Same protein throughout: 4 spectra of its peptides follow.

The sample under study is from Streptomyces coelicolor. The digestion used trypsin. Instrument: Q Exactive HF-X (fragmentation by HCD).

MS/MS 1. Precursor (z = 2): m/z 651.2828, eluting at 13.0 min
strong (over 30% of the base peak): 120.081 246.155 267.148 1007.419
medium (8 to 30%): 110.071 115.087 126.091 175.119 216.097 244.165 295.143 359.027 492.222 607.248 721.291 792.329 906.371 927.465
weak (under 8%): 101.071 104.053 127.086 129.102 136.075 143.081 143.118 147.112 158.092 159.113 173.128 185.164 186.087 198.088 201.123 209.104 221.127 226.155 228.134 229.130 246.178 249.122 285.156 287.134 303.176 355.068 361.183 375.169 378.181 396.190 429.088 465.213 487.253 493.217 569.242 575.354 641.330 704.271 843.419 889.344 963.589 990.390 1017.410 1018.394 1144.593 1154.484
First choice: FFTNANDMDAR, 0.99
Ion assignments:
- 120.081: F immonium
- 267.148: a2
- 246.155: y2
- 1007.419: y9
- 792.329: y7
- 906.371: y8
- 721.291: y6
- 295.143: b2
- 492.222: y4
- 175.119: y1
- 607.248: y5
- 216.097: int TN
- 990.390: y9-NH3
- 361.183: y3
- 889.344: y8-NH3
- 287.134: int TNA
- 158.092: y1-NH3
- 396.190: b3
- 1154.484: y10
- 221.127: int FT-CO
- 249.122: int FT
- 198.088: int TN-H2O
- 186.087: int NA
- 104.053: M immonium
- 378.181: b3-H2O
- 704.271: y6-NH3
- 229.130: y2-NH3

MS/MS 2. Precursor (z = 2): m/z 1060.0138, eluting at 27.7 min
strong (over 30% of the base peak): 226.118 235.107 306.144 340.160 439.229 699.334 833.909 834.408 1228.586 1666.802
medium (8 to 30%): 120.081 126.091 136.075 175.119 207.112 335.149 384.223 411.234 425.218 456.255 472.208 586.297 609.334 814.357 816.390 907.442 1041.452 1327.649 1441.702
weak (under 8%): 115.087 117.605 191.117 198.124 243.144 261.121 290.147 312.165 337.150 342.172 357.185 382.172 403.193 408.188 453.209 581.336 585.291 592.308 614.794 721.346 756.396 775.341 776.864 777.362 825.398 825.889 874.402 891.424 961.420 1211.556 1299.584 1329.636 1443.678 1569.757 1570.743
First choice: YAAFPQNVK[Acetyl]PFDNIHC[Carbamidomethyl]R, 0.99
Ion assignments:
- 306.144: b3
- 235.107: b2
- 1228.586: y9
- 699.334: y5
- 834.408: y13²⁺ M+1
- 340.160: int PQN
- 439.229: int PQNV
- 226.118: int PQ
- 1666.802: y13
- 833.909: y13²⁺
- 609.334: int PQNVK[Acetyl]
- 472.208: y3
- 425.218: a4
- 1441.702: y11
- 335.149: y2
- 1327.649: y10
- 175.119: y1
- 126.091: K(ac)-NH3 immonium
- 136.075: Y immonium
- 120.081: F immonium
- 207.112: a2
- 1041.452: y8-NH3
- 814.357: y6
- 384.223: int NVK[Acetyl]
- 907.442: y14²⁺
- 961.420: y7
- 585.291: y4
- 825.398: y13-NH3²⁺
- 198.124: int PQ-CO
- 453.209: b4
- 721.346: y11²⁺
- 775.341: b7-NH3
- 290.147: int AAF
- 777.362: y12-NH3²⁺ M+1
- 891.424: b8
- 1211.556: y9-NH3
- 776.864: y12-NH3²⁺
- 874.402: b8-NH3
- 614.794: y9²⁺
- 1569.757: y12

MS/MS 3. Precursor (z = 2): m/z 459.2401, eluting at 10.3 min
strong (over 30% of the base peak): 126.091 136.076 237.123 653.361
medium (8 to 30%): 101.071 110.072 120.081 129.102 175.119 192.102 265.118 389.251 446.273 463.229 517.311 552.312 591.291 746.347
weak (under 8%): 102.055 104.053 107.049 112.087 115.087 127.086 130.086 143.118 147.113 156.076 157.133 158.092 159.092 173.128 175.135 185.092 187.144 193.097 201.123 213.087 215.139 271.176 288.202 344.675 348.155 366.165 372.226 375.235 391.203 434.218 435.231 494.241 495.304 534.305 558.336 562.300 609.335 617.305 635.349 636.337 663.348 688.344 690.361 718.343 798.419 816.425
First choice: TYTYTLR, 0.99
Ion assignments:
- 237.123: a2
- 653.361: y5
- 136.076: Y immonium
- 175.119: y1
- 552.312: y4
- 265.118: b2
- 389.251: y3
- 816.425: y6
- 158.092: y1-NH3
- 271.176: y2-NH3
- 635.349: y5-H2O
- 372.226: y3-NH3
- 215.139: int TL
- 534.305: y4-H2O
- 798.419: y6-H2O
- 288.202: y2
- 348.155: b3-H2O
- 636.337: y5-NH3
- 112.087: R-NH3 immonium
- 366.165: b3
- 187.144: int TL-CO

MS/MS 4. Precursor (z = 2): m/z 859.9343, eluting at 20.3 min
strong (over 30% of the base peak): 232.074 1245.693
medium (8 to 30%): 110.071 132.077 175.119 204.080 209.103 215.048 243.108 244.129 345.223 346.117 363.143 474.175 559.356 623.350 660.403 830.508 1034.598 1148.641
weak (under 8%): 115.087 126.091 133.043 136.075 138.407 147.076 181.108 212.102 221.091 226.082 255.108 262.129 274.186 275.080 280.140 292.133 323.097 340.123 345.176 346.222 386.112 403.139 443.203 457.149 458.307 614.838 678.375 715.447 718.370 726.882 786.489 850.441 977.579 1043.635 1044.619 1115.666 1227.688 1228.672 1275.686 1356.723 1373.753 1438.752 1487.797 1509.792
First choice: AC[Carbamidomethyl]NQPNGFK[Acetyl]TTIAVR, 0.99
Ion assignments:
- 1245.693: y11
- 232.074: b2
- 345.223: y3
- 175.119: y1
- 830.508: y7
- 660.403: y6
- 1034.598: y9
- 243.108: int NQ
- 623.350: y11²⁺
- 346.117: b3
- 474.175: b4
- 559.356: y5
- 204.080: a2
- 1148.641: y10
- 1228.672: y11-NH3
- 274.186: y2
- 403.139: int C[Carbamidomethyl]NQ
- 977.579: y8
- 678.375: y12-H2O²⁺
- 457.149: b4-NH3
- 458.307: y4
- 275.080: int C[Carbamidomethyl]N
- 126.091: K(ac)-NH3 immonium
- 614.838: y11-NH3²⁺
- 1487.797: y13
- 1356.723: y12-NH3
- 1373.753: y12
- 133.043: C(cam) immonium
- 212.102: int PN
- 1227.688: y11-H2O

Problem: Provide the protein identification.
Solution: Oligopeptide-binding lipoprotein (SCO5477, O86572).

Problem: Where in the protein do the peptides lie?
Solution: TYTYTLR (130-136), FFTNANDMDAR (288-298), YAAFPQNVKPFDNIHCR (339-355), ACNQPNGFKTTIAVR (420-434).

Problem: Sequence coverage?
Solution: Residue count: 50 covered of 600 total (8%).